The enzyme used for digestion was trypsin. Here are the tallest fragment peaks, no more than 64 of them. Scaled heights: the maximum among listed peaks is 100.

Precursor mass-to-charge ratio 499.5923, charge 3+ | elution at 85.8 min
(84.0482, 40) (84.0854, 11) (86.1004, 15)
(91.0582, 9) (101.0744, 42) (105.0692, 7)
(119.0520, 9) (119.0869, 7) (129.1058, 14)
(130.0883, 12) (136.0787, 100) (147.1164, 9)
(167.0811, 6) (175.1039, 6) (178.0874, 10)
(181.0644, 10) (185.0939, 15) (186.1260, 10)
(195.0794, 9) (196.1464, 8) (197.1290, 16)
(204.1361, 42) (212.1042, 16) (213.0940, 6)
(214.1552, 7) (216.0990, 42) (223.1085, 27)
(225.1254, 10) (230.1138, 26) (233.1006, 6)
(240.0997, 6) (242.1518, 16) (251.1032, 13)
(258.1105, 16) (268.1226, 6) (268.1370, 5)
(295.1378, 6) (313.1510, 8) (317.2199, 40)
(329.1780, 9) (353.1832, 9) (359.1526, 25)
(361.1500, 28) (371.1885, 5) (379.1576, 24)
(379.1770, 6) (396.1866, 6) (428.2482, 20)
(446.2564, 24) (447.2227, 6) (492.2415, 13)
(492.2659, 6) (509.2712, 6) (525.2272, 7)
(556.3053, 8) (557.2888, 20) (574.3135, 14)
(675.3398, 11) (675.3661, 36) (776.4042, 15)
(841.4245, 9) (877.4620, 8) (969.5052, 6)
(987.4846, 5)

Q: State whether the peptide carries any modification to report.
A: The answer is no.

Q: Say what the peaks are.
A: 130.0883 (y1-NH3); 204.1361 (y2); 223.1085 (a2); 251.1032 (b2); 317.2199 (y3); 329.1780 (y6-H2O++); 353.1832 (int QEL-H2O); 359.1526 (int TQE); 361.1500 (b3-H2O); 371.1885 (int QEL); 379.1576 (b3); 428.2482 (y4-H2O); 446.2564 (y4); 492.2415 (b4); 556.3053 (y5-H2O); 557.2888 (y5-NH3); 574.3135 (y5); 675.3661 (y6); 776.4042 (y7); 877.4620 (y8)

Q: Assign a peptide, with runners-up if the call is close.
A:
#1 YSQLQTTTQELGK | 0.99

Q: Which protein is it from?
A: SabA N-terminal extracellular adhesion domain-containing protein (B0X56_07915, A0ABD6QV62, Helicobacter pylori), residues 486 to 498.

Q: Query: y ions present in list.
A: y2, y3, y4, y5, y6, y7 and y8.

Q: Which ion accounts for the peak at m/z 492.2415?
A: The peak at m/z 492.2415 belongs to b4, i.e. the first 4 residues (YSQL), charge 1+.